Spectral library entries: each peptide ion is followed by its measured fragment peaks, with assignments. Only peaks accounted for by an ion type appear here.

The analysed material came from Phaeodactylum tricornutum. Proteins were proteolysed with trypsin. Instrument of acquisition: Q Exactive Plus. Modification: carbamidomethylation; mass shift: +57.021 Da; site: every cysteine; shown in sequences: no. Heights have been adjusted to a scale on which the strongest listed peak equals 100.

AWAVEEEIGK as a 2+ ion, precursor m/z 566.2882
84.044: 10 <Imm-E-18>,
84.081: 17 <Imm-K-17>,
86.096: 62 <Imm-L/I>,
102.055: 9 <Imm-E>,
129.101: 29 <y1-18>,
130.085: 8 <y1-17>,
147.112: 17 <y1>,
159.090: 23 <Imm-W>,
186.122: 54 <y2-18>,
204.133: 34 <y2>,
230.127: 87 <a2>,
258.122: 100 <b2>,
300.155: 7 <int(AVE)>,
317.216: 35 <y3>,
329.158: 25 <b3>,
354.163: 2 <int(EEI-18)>,
358.157: 5 <int(VEE)>,
370.122: 9 <int(EEE-18)>,
372.175: 3 <int(EEI)>,
388.132: 23 <int(EEE)>,
428.249: 7 <y4-18>,
429.193: 14 <int(AVEE)>,
446.259: 14 <y4>,
487.199: 10 <int(VEEE)>,
501.217: 2 <int(EEEI)>,
575.298: 14 <y5>,
686.331: 6 <y6-18>,
704.341: 22 <y6>,
803.406: 31 <y7>,
856.434: 3 <y8-18>,
874.445: 59 <y8>
Confidence in the match: 99%

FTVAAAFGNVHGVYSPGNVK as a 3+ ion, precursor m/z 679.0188
143.081: 10 <int(AA)>,
143.117: 14 <int(VA-28)>,
147.112: 26 <y1>,
155.081: 11 <int(PG)>,
171.112: 21 <int(VA)>,
172.071: 5 <int(GN)>,
173.127: 25 <int(TV-28)>,
186.122: 5 <int(NV-28)>,
191.117: 12 <int(AF-28)>,
201.122: 18 <int(TV)>,
205.096: 5 <int(FG)>,
214.117: 13 <int(NV)>,
219.112: 10 <int(AF)>,
221.127: 74 <a2>,
231.111: 100 <b2-18>,
242.112: 6 <int(SPG)>,
242.148: 16 <int(VAA)>,
246.180: 14 <y2>,
249.122: 47 <b2>,
269.123: 21 <int(PGN)>,
272.159: 13 <int(TVA)>,
290.148: 6 <int(AAF)>,
313.185: 6 <int(VAAA)>,
319.138: 12 <int(FGN)>,
330.179: 47 <b3-18>,
343.196: 9 <y3-17>,
348.190: 9 <b3>,
360.222: 7 <y3>,
368.191: 10 <int(PGNV)>,
401.218: 6 <b4-18>,
408.194: 6 <int(GNVH)>,
417.244: 6 <y4>,
418.203: 6 <int(FGNV)>,
419.228: 7 <b4>,
497.269: 10 <y5-17>,
514.296: 70 <y5>,
529.273: 22 <y10^2>,
601.328: 24 <y6>,
664.337: 15 <y13^2>,
737.870: 19 <y14^2>,
764.389: 27 <y7>,
773.386: 19 <y15^2>,
800.391: 7 <y16-17^2>,
808.908: 22 <y16^2>,
844.427: 23 <y17^2>,
863.460: 11 <y8>,
893.963: 7 <y18^2>,
920.479: 58 <y9>,
1057.538: 58 <y10>,
1327.661: 13 <y13>
Confidence in the match: 99%